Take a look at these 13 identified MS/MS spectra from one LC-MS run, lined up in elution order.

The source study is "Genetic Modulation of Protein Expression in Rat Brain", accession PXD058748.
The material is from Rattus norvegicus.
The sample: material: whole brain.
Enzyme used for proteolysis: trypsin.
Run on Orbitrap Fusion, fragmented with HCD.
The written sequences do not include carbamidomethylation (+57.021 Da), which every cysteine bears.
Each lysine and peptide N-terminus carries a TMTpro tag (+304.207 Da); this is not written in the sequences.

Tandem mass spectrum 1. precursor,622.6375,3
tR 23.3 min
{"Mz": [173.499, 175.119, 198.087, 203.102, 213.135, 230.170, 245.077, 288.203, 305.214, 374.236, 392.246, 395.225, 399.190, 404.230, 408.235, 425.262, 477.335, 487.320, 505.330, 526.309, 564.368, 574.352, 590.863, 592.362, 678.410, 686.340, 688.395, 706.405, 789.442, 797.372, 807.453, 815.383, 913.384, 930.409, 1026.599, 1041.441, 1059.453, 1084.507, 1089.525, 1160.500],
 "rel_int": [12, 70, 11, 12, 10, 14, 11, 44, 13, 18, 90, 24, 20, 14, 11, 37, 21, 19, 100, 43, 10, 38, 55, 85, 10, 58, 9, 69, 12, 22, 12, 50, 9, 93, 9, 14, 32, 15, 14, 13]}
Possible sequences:
1. SLSNTEDECTHLR (99%)
PTMs: only the fixed ones
Calculated monoisotopic mass: 1864.8910 Da
Annotated peaks: y1 +R = 175.119, y2 +L = 288.203, y3 +H = 425.262, y3²⁺ = 213.135, y4 +T = 526.309, y5 +C = 686.340, y6 +E = 815.383, y7 +D = 930.409, y8 +E = 1059.453, y9 +T = 1160.500, b1 +S = 392.246, b2 +L = 505.330, b3 +S = 592.362, b4 +N = 706.405, b5 +T = 807.453, y3-NH3 = 408.235, y6-H2O = 797.372, y6-H2O²⁺ = 399.190, y7-NH3 = 913.384, y8-H2O = 1041.441, b2-H2O = 487.320, b3-H2O = 574.352, b4-H2O = 688.395, b5-H2O = 789.442, a2 = 477.335, a3 = 564.368, a4 = 678.410, internal-ED = 245.077, cleaved tag = 305.214

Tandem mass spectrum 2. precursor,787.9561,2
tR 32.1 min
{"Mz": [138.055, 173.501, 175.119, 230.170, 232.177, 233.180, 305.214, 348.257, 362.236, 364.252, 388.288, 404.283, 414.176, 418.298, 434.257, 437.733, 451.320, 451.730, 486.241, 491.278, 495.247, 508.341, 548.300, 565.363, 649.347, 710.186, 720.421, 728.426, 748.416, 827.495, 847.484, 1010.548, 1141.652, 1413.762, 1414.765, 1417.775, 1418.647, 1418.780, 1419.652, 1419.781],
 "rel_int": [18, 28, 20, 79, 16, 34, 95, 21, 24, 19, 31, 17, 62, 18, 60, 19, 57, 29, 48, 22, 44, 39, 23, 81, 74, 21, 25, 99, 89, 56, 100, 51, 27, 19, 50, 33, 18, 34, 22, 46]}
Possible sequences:
1. EGGTVVYGGK (99%)
PTMs: only the fixed ones
Calculated monoisotopic mass: 1573.8961 Da
Annotated peaks: y1 +K = 451.320, y2 +G = 508.341, y3 +G = 565.363, y4 +Y = 728.426, y5 +V = 827.495, y9 = 1141.652, b1 +E = 434.257, b2 +G = 491.278, b3 +G = 548.300, b4 +T = 649.347, b5 +V = 748.416, b6 +V = 847.484, b7 +Y = 1010.548, a5 = 720.421, cleaved tag = 305.214

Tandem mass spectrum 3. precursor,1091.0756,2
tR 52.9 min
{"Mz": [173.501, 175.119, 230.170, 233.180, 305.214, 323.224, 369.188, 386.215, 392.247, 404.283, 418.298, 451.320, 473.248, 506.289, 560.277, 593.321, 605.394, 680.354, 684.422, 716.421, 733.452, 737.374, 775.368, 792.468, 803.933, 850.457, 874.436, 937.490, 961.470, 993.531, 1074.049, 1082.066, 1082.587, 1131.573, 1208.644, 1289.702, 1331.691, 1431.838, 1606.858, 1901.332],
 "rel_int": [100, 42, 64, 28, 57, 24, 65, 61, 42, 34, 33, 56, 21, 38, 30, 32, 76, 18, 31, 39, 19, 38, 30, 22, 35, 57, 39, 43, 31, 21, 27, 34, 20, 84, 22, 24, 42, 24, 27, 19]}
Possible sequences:
1. SNSSGLSIGTVVQSSSPGGR (99%)
PTMs: only the fixed ones
Calculated monoisotopic mass: 2180.1358 Da
Annotated peaks: y1 +R = 175.119, y4 +PGG = 386.215, y5 +S = 473.248, y6 +S = 560.277, y8 +QS = 775.368, y9 +V = 874.436, y12 +GTV = 1131.573, y14 +SI = 1331.691, b1 +S = 392.247, b2 +N = 506.289, b3 +S = 593.321, b4 +S = 680.354, b5 +G = 737.374, b6 +L = 850.457, b7 +S = 937.490, b10 +IGT = 1208.644, y4-NH3 = 369.188, b11-H2O = 1289.702, precursor-H2O²⁺ = 1082.066, cleaved tag = 305.214

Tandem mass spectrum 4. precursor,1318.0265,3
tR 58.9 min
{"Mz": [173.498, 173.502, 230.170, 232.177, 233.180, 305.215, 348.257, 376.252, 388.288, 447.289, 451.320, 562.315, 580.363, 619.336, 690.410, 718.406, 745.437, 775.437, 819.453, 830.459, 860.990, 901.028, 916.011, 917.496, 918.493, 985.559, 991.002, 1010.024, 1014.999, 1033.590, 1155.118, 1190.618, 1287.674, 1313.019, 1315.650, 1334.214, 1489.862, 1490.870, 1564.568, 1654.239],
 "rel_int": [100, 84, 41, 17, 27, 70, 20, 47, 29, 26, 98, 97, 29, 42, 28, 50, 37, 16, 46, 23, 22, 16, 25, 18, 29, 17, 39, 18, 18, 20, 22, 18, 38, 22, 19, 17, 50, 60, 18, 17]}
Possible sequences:
1. AADGVTLTGINQTGDQSGQNKPSSVSSYEK (90%)
PTMs: only the fixed ones
Calculated monoisotopic mass: 3951.0643 Da
Annotated peaks: y1 +K = 451.320, y2 +E = 580.363, y4 +SY = 830.459, y5 +S = 917.496, y8 +SSV = 1190.618, y9 +P = 1287.674, b1 +A = 376.252, b2 +A = 447.289, b3 +D = 562.315, b4 +G = 619.336, b5 +V = 718.406, b6 +T = 819.453, b8 +LT = 1033.590, a1 = 348.257, a5 = 690.410, cleaved tag = 305.215

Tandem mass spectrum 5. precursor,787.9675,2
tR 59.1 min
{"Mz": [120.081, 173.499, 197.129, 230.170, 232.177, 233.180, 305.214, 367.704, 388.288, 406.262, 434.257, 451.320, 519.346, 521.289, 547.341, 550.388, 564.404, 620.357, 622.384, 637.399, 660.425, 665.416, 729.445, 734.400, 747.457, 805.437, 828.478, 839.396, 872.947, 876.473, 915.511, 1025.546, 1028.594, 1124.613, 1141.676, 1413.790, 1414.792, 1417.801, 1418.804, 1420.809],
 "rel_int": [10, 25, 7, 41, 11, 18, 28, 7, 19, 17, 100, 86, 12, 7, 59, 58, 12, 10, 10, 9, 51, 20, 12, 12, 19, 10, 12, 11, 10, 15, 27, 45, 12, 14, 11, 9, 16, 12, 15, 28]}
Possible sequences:
1. EIISYDVK (99%)
PTMs: only the fixed ones
Calculated monoisotopic mass: 1573.9213 Da
Annotated peaks: y1 +K = 451.320, y2 +V = 550.388, y3 +D = 665.416, y4 +Y = 828.478, y5 +S = 915.511, y6 +I = 1028.594, y7 +I = 1141.676, b1 +E = 434.257, b2 +I = 547.341, b3 +I = 660.425, b4 +S = 747.457, b6 +YD = 1025.546, b7 +V = 1124.613, b4-H2O = 729.445, a1 = 406.262, a2 = 519.346, cleaved tag = 305.214

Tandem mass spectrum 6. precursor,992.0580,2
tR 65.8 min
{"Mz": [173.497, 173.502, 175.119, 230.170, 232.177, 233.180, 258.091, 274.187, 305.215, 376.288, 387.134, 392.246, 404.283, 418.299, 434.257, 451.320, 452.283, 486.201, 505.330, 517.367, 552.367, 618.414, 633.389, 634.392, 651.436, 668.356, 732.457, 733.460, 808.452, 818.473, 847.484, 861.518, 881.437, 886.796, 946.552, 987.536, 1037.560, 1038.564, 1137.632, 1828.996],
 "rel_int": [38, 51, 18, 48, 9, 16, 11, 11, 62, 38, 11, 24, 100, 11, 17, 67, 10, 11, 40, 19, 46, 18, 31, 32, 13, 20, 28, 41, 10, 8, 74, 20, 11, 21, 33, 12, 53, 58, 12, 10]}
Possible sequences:
1. VTLNDVPCEVTK (99%)
PTMs: only the fixed ones
Calculated monoisotopic mass: 1982.1004 Da
Annotated peaks: y1 +K = 451.320, y2 +T = 552.367, y3 +V = 651.436, y6 +PCE = 1037.560, b1 +V = 404.283, b2 +T = 505.330, b3 +L = 618.414, b4 +N = 732.457, b5 +D = 847.484, b6 +V = 946.552, a1 = 376.288, internal-PC = 258.091, internal-PCE = 387.134, internal-VPCE = 486.201, cleaved tag = 305.215, y6+i = 1038.564

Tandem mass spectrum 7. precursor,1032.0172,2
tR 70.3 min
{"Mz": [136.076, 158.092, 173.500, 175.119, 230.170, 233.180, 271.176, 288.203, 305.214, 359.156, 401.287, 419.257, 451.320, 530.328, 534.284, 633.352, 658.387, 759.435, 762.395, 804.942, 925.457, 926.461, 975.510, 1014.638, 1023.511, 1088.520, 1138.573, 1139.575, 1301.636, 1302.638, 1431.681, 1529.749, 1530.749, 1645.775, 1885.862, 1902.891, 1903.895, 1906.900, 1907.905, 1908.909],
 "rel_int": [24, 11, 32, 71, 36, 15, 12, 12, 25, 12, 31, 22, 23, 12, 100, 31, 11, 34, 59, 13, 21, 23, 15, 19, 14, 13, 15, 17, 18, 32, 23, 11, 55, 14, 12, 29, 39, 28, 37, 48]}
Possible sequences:
1. NDVEYYSETQELLR (99%)
PTMs: only the fixed ones
Calculated monoisotopic mass: 2062.0180 Da
Annotated peaks: y1 +R = 175.119, y2 +L = 288.203, y3 +L = 401.287, y4 +E = 530.328, y5 +Q = 658.387, y6 +T = 759.435, y8 +SE = 975.510, y9 +Y = 1138.573, y10 +Y = 1301.636, y12 +VE = 1529.749, b1 +N = 419.257, b2 +D = 534.284, b3 +V = 633.352, b4 +E = 762.395, b5 +Y = 925.457, b6 +Y = 1088.520, y1-NH3 = 158.092, y2-NH3 = 271.176, precursor-NH3²⁺ = 1023.511, internal-ETQ = 359.156, immonium Y = 136.076, cleaved tag = 305.214, b5+i = 926.461, y9+i = 1139.575

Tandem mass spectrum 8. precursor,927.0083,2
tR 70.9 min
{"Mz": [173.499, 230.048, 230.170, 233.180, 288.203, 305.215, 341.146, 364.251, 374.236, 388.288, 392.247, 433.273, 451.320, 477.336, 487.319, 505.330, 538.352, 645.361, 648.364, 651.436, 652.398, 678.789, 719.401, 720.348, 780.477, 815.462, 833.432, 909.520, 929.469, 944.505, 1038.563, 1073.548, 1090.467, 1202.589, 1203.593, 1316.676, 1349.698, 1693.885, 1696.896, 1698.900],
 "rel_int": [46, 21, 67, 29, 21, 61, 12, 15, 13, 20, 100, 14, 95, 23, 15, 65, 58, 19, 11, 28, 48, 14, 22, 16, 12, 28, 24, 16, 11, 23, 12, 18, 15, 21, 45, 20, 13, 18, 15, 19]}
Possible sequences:
1. SIFYEEEISK (99%)
PTMs: only the fixed ones
Calculated monoisotopic mass: 1852.0115 Da
Annotated peaks: y1 +K = 451.320, y2 +S = 538.352, y3 +I = 651.436, y4 +E = 780.477, y5 +E = 909.520, y6 +E = 1038.563, b1 +S = 392.247, b2 +I = 505.330, b3 +F = 652.398, b4 +Y = 815.462, b5 +E = 944.505, b6 +E = 1073.548, b7 +E = 1202.589, b2-H2O = 487.319, a1 = 364.251, a2 = 477.336, cleaved tag = 305.215

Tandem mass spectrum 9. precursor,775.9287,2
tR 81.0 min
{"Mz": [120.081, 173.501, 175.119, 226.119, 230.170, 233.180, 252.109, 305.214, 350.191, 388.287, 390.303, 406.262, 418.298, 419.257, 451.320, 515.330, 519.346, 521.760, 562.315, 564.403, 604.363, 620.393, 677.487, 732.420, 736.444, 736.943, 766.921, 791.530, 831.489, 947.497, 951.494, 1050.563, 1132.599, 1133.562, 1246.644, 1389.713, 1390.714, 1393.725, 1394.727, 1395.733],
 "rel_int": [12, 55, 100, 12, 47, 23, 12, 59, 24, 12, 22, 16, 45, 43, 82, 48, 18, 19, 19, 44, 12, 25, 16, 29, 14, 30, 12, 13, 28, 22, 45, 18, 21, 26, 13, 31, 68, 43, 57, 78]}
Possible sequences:
1. LGEGAVLSMVDR (90%)
PTMs: only the fixed ones
Calculated monoisotopic mass: 1549.8459 Da
Annotated peaks: y1 +R = 175.119, y9 = 947.497, y11 +GE = 1133.562, b1 +L = 418.298, b3 +GE = 604.363, b5 +GA = 732.420, b6 +V = 831.489, a1 = 390.303, precursor-H2O²⁺ = 766.921, cleaved tag = 305.214

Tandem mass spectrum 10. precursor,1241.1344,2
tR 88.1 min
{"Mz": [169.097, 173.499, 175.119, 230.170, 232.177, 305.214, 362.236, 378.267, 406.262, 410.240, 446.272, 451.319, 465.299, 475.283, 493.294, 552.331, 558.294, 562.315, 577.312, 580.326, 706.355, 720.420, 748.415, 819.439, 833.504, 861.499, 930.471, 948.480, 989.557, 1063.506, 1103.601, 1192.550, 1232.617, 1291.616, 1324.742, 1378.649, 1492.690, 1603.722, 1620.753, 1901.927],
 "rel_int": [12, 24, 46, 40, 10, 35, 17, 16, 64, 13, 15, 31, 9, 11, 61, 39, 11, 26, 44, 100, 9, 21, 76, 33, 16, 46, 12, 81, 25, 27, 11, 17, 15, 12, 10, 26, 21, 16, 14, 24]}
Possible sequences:
1. TSSPAIQNSVEDELEMATVR (90%)
PTMs: only the fixed ones
Calculated monoisotopic mass: 2480.2389 Da
Annotated peaks: y1 +R = 175.119, y4 +ATV = 446.272, y5 +M = 577.312, y6 +E = 706.355, y7 +L = 819.439, y8 +E = 948.480, y9 +D = 1063.506, y10 +E = 1192.550, y11 +V = 1291.616, y12 +S = 1378.649, y13 +N = 1492.690, y14 +Q = 1620.753, y17 +PAI = 1901.927, b1 +T = 406.262, b2 +S = 493.294, b3 +S = 580.326, b5 +PA = 748.415, b6 +I = 861.499, b7 +Q = 989.557, b8 +N = 1103.601, y8-H2O = 930.471, y14-NH3 = 1603.722, b2-H2O = 475.283, b3-H2O = 562.315, a1 = 378.267, a2 = 465.299, a3 = 552.331, a5 = 720.420, a6 = 833.504, precursor-NH3²⁺ = 1232.617, internal-PA = 169.097, internal-PAIQ = 410.240, cleaved tag = 305.214

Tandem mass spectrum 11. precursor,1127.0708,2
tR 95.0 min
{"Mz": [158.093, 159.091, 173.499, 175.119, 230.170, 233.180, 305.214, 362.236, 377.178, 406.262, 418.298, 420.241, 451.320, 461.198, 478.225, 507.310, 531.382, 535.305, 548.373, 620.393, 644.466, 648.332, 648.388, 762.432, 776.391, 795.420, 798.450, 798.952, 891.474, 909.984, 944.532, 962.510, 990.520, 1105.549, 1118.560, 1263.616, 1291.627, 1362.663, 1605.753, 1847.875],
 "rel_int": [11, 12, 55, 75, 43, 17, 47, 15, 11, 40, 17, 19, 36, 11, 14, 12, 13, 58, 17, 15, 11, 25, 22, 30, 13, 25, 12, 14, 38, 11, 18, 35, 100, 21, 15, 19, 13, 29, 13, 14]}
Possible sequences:
1. TELNEAWDTLQGLTSDR (99%)
PTMs: only the fixed ones
Calculated monoisotopic mass: 2252.1245 Da
Annotated peaks: y1 +R = 175.119, y3 +SD = 377.178, y4 +T = 478.225, y6 +GL = 648.332, y7 +Q = 776.391, y9 +TL = 990.520, y10 +D = 1105.549, y11 +W = 1291.627, y12 +A = 1362.663, y14 +NE = 1605.753, y16 +EL = 1847.875, b1 +T = 406.262, b2 +E = 535.305, b3 +L = 648.388, b4 +N = 762.432, b5 +E = 891.474, b6 +A = 962.510, b8 +WD = 1263.616, y1-NH3 = 158.093, y4-NH3 = 461.198, a2 = 507.310, a3 = 620.393, precursor-NH3²⁺ = 1118.560, immonium W = 159.091, cleaved tag = 305.214

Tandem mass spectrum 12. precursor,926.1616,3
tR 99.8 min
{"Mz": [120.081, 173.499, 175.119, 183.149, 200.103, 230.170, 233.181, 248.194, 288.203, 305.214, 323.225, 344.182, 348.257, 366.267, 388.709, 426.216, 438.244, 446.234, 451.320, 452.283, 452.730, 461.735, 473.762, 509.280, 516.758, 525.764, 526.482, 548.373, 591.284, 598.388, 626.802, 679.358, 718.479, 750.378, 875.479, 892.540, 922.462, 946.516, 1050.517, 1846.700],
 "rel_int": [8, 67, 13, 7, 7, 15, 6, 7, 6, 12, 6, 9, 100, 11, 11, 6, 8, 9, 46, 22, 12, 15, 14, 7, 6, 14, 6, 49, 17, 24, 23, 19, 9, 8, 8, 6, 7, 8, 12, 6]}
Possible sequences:
1. TSADPVAADLEM[+15.9949]ATGLSDIFK (90%)
PTMs: oxidation on M12
Calculated monoisotopic mass: 2775.4498 Da
Annotated peaks: y1 +K = 451.320, y2 +F = 598.388, b4 = 679.358, b6 +PV = 875.479, b7 +A = 946.516, immonium F = 120.081, cleaved tag = 305.214

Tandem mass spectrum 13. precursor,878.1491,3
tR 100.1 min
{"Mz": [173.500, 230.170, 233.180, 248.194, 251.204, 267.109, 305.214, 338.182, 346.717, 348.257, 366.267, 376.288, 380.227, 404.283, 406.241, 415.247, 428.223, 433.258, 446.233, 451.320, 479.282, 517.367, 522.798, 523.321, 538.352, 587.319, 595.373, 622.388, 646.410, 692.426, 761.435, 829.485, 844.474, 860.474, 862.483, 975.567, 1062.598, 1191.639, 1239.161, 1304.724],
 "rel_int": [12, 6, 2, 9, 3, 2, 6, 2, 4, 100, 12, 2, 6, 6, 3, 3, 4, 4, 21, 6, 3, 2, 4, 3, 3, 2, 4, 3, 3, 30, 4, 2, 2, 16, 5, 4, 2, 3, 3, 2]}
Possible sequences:
1. VLEDTLSELAEGLEHPGSK (99%)
PTMs: only the fixed ones
Calculated monoisotopic mass: 2631.4253 Da
Annotated peaks: y1 +K = 451.320, y2 +S = 538.352, y3 +G = 595.373, y4 +P = 692.426, y4²⁺ = 346.717, y5 +H = 829.485, y5²⁺ = 415.247, b1 +V = 404.283, b2 +L = 517.367, b3 +E = 646.410, b4 +D = 761.435, b5 +T = 862.483, b6 +L = 975.567, b7 +S = 1062.598, b8 +E = 1191.639, b9 +L = 1304.724, y5-H2O²⁺ = 406.241, b5-H2O = 844.474, a1 = 376.288, cleaved tag = 305.214